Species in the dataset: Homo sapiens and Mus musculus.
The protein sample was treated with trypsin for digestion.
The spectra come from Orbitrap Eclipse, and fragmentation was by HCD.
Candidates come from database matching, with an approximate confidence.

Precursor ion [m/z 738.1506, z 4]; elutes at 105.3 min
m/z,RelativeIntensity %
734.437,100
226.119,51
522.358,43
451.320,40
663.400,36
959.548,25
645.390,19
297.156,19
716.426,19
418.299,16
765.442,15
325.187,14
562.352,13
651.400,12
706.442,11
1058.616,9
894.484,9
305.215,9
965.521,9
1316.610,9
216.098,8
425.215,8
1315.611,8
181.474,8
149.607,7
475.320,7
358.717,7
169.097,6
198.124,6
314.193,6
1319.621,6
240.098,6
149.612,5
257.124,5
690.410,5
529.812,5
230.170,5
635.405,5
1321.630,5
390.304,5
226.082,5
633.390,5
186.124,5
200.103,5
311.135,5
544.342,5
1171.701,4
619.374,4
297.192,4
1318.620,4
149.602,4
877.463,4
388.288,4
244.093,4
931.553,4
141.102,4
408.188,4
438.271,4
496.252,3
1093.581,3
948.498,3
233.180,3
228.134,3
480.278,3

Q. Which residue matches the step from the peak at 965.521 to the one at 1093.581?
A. The distance between the peaks is 128.060, which fits the residue mass of glutamine (Q), 128.059.

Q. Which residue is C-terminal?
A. K, that is, lysine.

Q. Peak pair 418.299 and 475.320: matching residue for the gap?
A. The interval measures 57.021 and matches glycine (G), residue mass 57.021.

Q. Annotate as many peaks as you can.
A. 451.320: y1 +K[TMTpro], 522.358: y2 +A, 651.400: y3 +E, 765.442: y4 +N, 894.484: y5 +E, 965.521: y6 +A, 1093.581: y7 +Q, 418.299: b1 +[TMTpro]-L, 475.320: b2 +G, 562.352: b3 +S, 663.400: b4 +T, 734.437: b5 +A, 959.548: b7 +PQ, 1058.616: b8 +V, 1171.701: b9 +L, 633.390: y3-H2O, 877.463: y5-NH3, 948.498: y6-NH3, 544.342: b3-H2O, 645.390: b4-H2O, 716.426: b5-H2O, 390.304: a1, 635.405: a4, 706.442: a5, 931.553: a7, 141.102: internal AP-CO, 169.097: internal AP, 198.124: internal PQ-CO, 200.103: internal AQ, 216.098: internal NT, 226.082: internal EN-H2O, 226.119: internal PQ, 228.134: internal QV, 244.093: internal EN, 257.124: internal QQ, 297.156: internal APQ, 325.187: internal PQV, 425.215: internal PAQQ, 438.271: internal PQVL, 496.252: internal PAQQA, 305.215: cleaved tag

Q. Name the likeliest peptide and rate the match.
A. [TMTpro]-LGSTAPQVLNTSSPAQQAENEAK[TMTpro] (high)

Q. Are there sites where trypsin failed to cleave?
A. Missed cleavages: none.